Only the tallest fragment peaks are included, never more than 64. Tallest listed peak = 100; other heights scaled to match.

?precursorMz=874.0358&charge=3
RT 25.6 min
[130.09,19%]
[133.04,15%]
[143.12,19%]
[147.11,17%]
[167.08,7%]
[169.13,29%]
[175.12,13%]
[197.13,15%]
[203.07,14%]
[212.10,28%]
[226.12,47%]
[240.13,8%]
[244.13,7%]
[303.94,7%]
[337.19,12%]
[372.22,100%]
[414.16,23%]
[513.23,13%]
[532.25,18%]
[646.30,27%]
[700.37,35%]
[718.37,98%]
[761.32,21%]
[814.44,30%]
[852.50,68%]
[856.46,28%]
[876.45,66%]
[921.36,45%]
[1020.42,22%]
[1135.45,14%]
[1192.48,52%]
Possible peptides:
- VPNSDQKDSDGDGIGDVC(+57.02)DNC(+57.02)PQK	90%
Chemical formula: C102H162N32O45S2
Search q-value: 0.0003
Protein match: Cartilage oligomeric matrix protein (COMP, F6U3D3)
Stretches of unproven order: V1-P2, N3-D5, Q6-I14, P22-Q23
Identified fragments:
mz,ion
147.11,y1
372.22,y3
532.25,y4
646.30,y5
761.32,y6
921.36,y7
1020.42,y8
1135.45,y9
1192.48,y10
197.13,b2
513.23,b5
130.09,y1-NH3
169.13,a2
203.07,internal SD
212.10,internal PN
226.12,internal PQ
244.13,internal KD
414.16,internal PNSD
133.04,Imm-C(cam)

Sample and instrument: Material from Equus caballus was analysed. The sample: material: synovial fluid; health: osteochondrosis; extract: ProteoMiner low-abundance protein enrichment, on-bead tryptic digest. The peptides come from proteins digested with trypsin. Source instrument: Q Exactive.